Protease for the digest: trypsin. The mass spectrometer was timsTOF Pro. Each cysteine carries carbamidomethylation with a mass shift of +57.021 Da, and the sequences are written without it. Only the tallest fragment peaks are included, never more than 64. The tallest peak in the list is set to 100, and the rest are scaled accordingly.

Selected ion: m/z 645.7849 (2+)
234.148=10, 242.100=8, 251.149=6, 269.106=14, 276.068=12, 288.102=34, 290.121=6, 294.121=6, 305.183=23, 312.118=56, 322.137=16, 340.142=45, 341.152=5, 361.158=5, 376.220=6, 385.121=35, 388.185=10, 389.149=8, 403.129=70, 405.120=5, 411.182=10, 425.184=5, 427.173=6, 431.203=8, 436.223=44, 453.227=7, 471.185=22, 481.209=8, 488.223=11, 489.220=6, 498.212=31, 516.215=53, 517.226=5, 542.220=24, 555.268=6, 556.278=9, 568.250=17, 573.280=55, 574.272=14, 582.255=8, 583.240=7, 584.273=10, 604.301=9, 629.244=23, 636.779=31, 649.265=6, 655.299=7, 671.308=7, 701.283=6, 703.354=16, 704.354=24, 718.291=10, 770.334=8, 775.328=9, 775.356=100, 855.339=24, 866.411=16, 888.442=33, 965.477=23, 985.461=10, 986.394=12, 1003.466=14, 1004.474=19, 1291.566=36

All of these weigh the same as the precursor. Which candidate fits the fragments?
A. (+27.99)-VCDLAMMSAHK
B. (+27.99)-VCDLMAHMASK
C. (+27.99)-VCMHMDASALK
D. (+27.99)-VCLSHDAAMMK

Answer: B ((+27.99)-VCDLMAHMASK). Ion types: b and y; matched: 10 for A, 15 for B, 3 for C and 4 for D.

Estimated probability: 0.90
Fragment assignments: y_2 (234.148) | internal HM (269.106) | b_2 (288.102) | y_3 (305.183) | internal MAH (340.142) | b_3-H2O (385.121) | y_7++ (388.185) | internal CDL (389.149) | b_3 (403.129) | internal AHMA (411.182) | internal HMAS (427.173) | y_4 (436.223) | internal LMAH (453.227) | internal MAHM (471.185) | b_4 (516.215) | y_5-H2O (555.268) | y_5 (573.280) | y_10++ (582.255) | b_5-H2O (629.244) | parent-H2O++ (636.779) | b_6 (718.291) | y_7 (775.356) | b_7 (855.339) | y_8 (888.442) | y_9-H2O (985.461) | b_8 (986.394) | y_9 (1003.466)